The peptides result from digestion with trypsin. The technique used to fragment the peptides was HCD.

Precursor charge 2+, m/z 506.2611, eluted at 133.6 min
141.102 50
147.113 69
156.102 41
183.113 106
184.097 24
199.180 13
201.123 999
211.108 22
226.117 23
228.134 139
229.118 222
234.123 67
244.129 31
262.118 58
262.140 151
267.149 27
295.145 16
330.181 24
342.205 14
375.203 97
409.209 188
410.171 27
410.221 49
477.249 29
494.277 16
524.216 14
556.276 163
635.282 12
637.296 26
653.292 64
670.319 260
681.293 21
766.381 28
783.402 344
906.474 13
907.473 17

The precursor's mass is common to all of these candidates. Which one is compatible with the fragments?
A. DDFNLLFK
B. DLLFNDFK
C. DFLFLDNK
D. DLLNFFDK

Candidate D. Totals of matched b and y ions: 1 for A, 6 for B, 1 for C and 8 for D.

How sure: high
Peak labels: y1+ at 147.113, y2+ at 262.140, y3+ at 409.209, y4+ at 556.276, y5+ at 670.319, y6+ at 783.402, b2+ at 229.118, b3+ at 342.205, y2-H2O+ at 244.129, y5-NH3+ at 653.292, y6-NH3+ at 766.381, b2-H2O+ at 211.108, a2+ at 201.123, int LN at 228.134, int NF-CO at 234.123, int NF at 262.118, int FF-CO at 267.149, int FF at 295.145, int LNF at 375.203, int FFD at 410.171, int NFFD at 524.216